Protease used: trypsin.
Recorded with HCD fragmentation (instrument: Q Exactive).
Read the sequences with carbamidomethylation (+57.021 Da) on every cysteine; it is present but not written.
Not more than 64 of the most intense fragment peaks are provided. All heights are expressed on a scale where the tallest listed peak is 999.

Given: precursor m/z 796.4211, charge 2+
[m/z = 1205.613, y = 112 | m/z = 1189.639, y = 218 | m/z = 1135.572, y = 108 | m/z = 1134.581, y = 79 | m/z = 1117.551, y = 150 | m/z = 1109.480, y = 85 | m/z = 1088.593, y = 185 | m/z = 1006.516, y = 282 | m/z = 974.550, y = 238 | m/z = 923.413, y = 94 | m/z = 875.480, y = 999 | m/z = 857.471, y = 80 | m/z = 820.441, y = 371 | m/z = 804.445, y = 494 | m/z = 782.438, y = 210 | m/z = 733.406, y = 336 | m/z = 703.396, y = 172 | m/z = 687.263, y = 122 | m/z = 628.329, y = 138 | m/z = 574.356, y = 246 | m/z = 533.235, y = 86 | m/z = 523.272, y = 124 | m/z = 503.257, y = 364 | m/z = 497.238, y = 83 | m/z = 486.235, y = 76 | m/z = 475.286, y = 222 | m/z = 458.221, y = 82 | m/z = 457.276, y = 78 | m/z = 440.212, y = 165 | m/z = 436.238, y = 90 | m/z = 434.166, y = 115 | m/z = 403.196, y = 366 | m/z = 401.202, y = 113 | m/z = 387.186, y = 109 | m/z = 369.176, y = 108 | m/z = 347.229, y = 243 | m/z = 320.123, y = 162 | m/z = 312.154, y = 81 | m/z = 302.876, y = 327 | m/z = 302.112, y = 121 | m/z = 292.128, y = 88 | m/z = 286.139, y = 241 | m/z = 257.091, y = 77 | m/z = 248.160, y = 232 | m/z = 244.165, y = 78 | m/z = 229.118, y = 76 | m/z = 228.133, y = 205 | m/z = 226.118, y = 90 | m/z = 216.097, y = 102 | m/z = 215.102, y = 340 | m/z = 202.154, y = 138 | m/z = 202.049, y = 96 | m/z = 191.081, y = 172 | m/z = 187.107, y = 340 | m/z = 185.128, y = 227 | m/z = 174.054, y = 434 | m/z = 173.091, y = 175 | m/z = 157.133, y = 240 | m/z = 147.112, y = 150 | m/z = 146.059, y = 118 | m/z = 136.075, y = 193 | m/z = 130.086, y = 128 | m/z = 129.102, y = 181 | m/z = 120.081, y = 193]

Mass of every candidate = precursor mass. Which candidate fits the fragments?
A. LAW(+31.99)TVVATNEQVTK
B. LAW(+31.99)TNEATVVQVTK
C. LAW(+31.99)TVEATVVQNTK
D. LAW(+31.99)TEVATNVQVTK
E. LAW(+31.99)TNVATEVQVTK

E, i.e. LAW(+31.99)TNVATEVQVTK.

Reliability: fairly high
Fragment ions: y8 (875.48) | y7 (804.45) | b3 (403.20) | y5 (574.36) | y3 (347.23) | a2 (157.13) | y9 (974.55) | y2 (248.16) | b2 (185.13) | y4 (475.29) | y11 (1189.64) | y10 (1088.59) | y1-H2O (129.10) | y6 (703.40) | b10 (1117.55) | y1 (147.11) | y1-NH3 (130.09) | int(W(+31.99)TN) (434.17) | int(VATE) (401.20) | int(W(+31.99)TNV) (533.24) | int(TEVQ) (458.22) | y8-H2O (857.47) | y4-H2O (457.28) | b4-H2O (486.24)